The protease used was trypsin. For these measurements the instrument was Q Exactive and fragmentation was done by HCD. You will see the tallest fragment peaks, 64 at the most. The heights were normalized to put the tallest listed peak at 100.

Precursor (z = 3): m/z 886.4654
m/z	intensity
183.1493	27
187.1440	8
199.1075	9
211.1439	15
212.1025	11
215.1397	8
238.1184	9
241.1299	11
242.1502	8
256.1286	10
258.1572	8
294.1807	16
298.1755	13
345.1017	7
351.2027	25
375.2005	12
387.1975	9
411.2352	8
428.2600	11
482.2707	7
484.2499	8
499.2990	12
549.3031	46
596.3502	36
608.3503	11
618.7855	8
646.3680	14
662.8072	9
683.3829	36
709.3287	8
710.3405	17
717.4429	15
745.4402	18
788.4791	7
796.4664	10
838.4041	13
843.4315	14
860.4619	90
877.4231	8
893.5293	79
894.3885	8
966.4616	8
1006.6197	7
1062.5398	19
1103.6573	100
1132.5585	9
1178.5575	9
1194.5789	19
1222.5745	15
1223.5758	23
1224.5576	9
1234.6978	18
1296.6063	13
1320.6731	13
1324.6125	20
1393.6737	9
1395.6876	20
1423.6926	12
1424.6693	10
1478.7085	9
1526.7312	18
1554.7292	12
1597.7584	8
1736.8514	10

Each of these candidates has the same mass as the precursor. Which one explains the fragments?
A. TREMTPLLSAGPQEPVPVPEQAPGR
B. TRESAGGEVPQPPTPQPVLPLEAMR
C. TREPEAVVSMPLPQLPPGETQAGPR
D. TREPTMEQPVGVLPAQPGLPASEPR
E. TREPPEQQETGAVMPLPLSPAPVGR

E, peptide TREPPEQQETGAVMPLPLSPAPVGR. Count the b and y ions that match: 2 for A, 2 for B, 3 for C, 3 for D and 18 for E.

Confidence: 0.99
What each peak is: 428.2600 [y4]; 499.2990 [y5]; 596.3502 [y6]; 683.3829 [y7]; 796.4664 [y8]; 893.5293 [y9]; 1103.6573 [y11]; 1234.6978 [y12]; 258.1572 [b2]; 387.1975 [b3]; 484.2499 [b4]; 710.3405 [b6]; 838.4041 [b7]; 966.4616 [b8]; 1324.6125 [b12]; 662.8072 [b12 2+]; 1423.6926 [b13]; 1554.7292 [b14]; 411.2352 [y4-NH3]; 482.2707 [y5-NH3]; 241.1299 [b2-NH3]; 1178.5575 [b10-H2O]; 618.7855 [b11-NH3 2+]; 1395.6876 [a13]; 1526.7312 [a14]; 183.1493 [int(PL-CO)]; 211.1439 [int(PL)]; 238.1184 [int(SPA-H2O)]; 256.1286 [int(SPA)]; 298.1755 [int(PLS)]